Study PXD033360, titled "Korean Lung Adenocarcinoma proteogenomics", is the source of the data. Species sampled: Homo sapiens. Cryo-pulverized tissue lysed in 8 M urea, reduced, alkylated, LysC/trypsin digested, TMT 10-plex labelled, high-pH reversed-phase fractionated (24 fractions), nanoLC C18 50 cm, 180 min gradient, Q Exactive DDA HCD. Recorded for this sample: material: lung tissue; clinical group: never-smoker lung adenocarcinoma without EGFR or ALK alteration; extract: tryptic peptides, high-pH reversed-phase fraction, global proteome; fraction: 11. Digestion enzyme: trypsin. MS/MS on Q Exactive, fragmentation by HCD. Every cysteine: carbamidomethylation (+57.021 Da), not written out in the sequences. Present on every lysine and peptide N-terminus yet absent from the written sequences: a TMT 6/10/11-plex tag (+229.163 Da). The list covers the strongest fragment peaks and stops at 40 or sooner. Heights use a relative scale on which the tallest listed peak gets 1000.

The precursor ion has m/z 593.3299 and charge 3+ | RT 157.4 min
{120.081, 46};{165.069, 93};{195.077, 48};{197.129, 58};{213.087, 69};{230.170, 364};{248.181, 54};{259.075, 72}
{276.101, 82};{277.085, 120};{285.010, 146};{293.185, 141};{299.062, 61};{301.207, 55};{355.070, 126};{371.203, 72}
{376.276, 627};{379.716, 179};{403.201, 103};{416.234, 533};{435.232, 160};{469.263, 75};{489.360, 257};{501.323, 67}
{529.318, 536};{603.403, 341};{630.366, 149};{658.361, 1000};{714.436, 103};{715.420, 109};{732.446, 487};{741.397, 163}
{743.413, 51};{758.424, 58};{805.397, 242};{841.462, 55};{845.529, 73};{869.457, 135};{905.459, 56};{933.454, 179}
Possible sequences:
  ADLEM[Oxidation]QIENLK [99%]
Modified residues: oxidation on M5; Monoisotopic mass: 1776.9697 Da; Backbone bonds with an ion: 10 of 10; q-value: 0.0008; Source protein: Keratin, type I cytoskeletal 17 (KRT17, Q04695); Organism: Homo sapiens; Observed mass: 1776.968 Da; Order not fixed by the main ion series: none
Fragment ions:
{120.081, 46} = none;{165.069, 93} = none;{195.077, 48} = none;{197.129, 58} = none;{213.087, 69} = none;{230.170, 364} = cleaved tag;{248.181, 54} = none;{259.075, 72} = internal-EM[Oxidation]-H2O
{276.101, 82} = internal-M[Oxidation]Q;{277.085, 120} = internal-EM[Oxidation];{285.010, 146} = none;{293.185, 141} = none;{299.062, 61} = none;{301.207, 55} = b_1;{355.070, 126} = none;{371.203, 72} = none
{376.276, 627} = y_1;{379.716, 179} = none;{403.201, 103} = none;{416.234, 533} = b_2;{435.232, 160} = none;{469.263, 75} = none;{489.360, 257} = y_2;{501.323, 67} = a_3
{529.318, 536} = b_3;{603.403, 341} = y_3;{630.366, 149} = a_4;{658.361, 1000} = b_4;{714.436, 103} = y_4-H2O;{715.420, 109} = y_4-NH3;{732.446, 487} = y_4;{741.397, 163} = b_5-CH4SO
{743.413, 51} = none;{758.424, 58} = none;{805.397, 242} = b_5;{841.462, 55} = none;{845.529, 73} = y_5;{869.457, 135} = b_6-CH4SO;{905.459, 56} = a_6;{933.454, 179} = b_6